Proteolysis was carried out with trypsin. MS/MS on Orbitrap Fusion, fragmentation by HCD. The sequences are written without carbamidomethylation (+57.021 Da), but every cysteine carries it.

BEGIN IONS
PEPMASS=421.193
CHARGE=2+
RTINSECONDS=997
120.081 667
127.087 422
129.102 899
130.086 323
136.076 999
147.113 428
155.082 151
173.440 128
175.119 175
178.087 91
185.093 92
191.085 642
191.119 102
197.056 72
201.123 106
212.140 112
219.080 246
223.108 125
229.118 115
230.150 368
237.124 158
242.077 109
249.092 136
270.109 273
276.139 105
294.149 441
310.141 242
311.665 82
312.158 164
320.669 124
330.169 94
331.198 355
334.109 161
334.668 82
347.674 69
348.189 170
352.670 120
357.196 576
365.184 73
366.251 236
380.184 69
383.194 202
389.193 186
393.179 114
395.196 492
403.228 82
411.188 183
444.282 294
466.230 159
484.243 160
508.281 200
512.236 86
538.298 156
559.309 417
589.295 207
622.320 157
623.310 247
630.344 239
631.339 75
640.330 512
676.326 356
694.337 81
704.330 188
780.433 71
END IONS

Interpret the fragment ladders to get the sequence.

Precursor at m/z 421.193 and 2+, hence neutral mass 840.371 Da.

y fragments, read from the C-terminus, starting with one water and one proton (19.018):
y1 147.113: +128.095 = K
y2 294.149: +147.036 = M(+15.99)
y3 395.196: +101.047 = T
y4 508.281: +113.085 = L/I
y5 623.310: +115.029 = D
y6 694.337: +71.027 = A
From the final y ion to the whole peptide (MH+): 147.04 = M(+15.99)

b ions in order from the N-terminus, measured from a proton (1.007):
b2 219.080: +218.073 = a gap that fits A + M(+15.99), or M + S (order open)
b3 334.109: +115.029 = D

The sequence assigned to this spectrum is M[Oxidation]ADLTM[Oxidation]K, and its computed mass is 840.372 Da. The masses do not tell L from I, so that choice is not read from the ladders.

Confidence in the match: 99%
Annotation: 129.102 y1-H2O | 130.086 y1-NH3 | 147.113 y1 | 155.082 b2-CH4SO | 191.085 a2 | 219.080 b2 | 230.150 y2-CH4SO | 270.109 b3-CH4SO | 276.139 y2-H2O | 294.149 y2 | 312.158 y5++ | 330.169 int DLT | 331.198 y3-CH4SO | 334.109 b3 | 347.674 y6++ | 383.194 b4-CH4SO | 389.193 p-CH4SO++ | 395.196 y3 | 444.282 y4-CH4SO | 484.243 b5-CH4SO | 508.281 y4 | 559.309 y5-CH4SO | 623.310 y5 | 630.344 y6-CH4SO | 694.337 y6